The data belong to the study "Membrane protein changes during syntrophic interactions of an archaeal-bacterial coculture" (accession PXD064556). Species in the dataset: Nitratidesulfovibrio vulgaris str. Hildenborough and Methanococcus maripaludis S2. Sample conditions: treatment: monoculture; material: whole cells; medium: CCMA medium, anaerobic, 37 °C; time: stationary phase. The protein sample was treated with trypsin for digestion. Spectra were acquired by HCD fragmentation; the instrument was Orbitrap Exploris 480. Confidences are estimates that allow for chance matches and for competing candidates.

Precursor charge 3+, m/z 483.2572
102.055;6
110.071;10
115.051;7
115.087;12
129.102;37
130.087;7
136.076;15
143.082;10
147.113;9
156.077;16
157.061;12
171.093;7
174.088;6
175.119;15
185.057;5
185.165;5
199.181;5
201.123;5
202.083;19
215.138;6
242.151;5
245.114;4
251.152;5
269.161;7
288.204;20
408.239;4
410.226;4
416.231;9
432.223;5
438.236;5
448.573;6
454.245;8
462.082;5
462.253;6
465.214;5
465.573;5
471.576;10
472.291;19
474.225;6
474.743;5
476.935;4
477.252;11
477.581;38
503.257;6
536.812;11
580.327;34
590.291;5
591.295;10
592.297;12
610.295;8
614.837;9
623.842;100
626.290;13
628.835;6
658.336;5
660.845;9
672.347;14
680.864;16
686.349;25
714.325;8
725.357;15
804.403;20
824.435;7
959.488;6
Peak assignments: 623.842 -> y10^2 | 477.581 -> prec-17^3 | 580.327 -> y9^2 | 288.204 -> y2 | 202.083 -> b2 | 472.291 -> y7^2 | 680.864 -> y11^2 | 175.119 -> y1 | 672.347 -> y11-17^2 | 536.812 -> y8^2 | 477.252 -> prec-18^3 | 416.231 -> y10^3 | 614.837 -> y10-18^2 | 454.245 -> y11^3 | 102.055 -> imm(E) | 174.088 -> a2 | 185.057 -> b2-17 | 408.239 -> y6^2
Candidates, best first:
- SNSSEKRLEEIR (prob. 99%)
Mods: none
Elemental formula: C58H102N20O23
Theoretical neutral mass: 1446.7427 Da
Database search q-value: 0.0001
Organism: Methanococcus maripaludis
Measured neutral mass: 1446.750 Da